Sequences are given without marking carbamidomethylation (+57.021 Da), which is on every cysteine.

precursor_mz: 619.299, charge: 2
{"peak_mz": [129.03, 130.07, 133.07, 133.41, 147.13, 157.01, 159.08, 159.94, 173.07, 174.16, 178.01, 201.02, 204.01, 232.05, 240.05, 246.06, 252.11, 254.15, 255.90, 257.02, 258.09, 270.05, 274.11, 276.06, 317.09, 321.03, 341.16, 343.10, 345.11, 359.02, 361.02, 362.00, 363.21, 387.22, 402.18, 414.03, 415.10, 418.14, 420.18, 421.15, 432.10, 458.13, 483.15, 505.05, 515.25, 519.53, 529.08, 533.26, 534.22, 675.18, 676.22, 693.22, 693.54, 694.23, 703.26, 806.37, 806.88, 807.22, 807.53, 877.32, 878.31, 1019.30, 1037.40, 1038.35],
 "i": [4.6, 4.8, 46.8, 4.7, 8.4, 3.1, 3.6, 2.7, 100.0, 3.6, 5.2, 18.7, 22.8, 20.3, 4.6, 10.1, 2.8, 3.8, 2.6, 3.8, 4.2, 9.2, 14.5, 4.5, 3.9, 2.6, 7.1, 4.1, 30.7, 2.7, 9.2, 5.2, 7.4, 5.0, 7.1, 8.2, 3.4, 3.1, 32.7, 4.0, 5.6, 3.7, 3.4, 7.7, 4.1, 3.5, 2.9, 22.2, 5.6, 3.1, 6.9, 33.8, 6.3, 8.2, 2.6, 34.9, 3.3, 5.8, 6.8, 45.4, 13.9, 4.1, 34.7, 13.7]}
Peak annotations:
129.03: y1-H2O
130.07: y1-NH3
147.13: y1
173.07: a2
201.02: b2
276.06: y2
343.10: b3-H2O
345.11: y3-H2O
361.02: b3
363.21: y3
402.18: y4-H2O
414.03: b4-H2O
420.18: y4
421.15: y4 M+1
432.10: b4
515.25: y5-H2O
533.26: y5
534.22: y5 M+1
675.18: y6-H2O
676.22: y6-NH3
693.22: y6
806.37: y7
877.32: y8
878.31: y8 M+1
1037.40: y9
1038.35: y9 M+1
Call: SLCALCIGSEK
Match confidence: 0.99
Mods: only the fixed ones
Elemental formula: C50H88N14O18S2
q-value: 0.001
Measured neutral mass: 1236.583 Da
Peptide ends: one end was not made by the enzyme
Order not fixed by the main ion series: S1-L2

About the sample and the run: Digestion protease: trypsin. Which fragmentation method? HCD. Fragment m/z values are accurate only to about 0.5.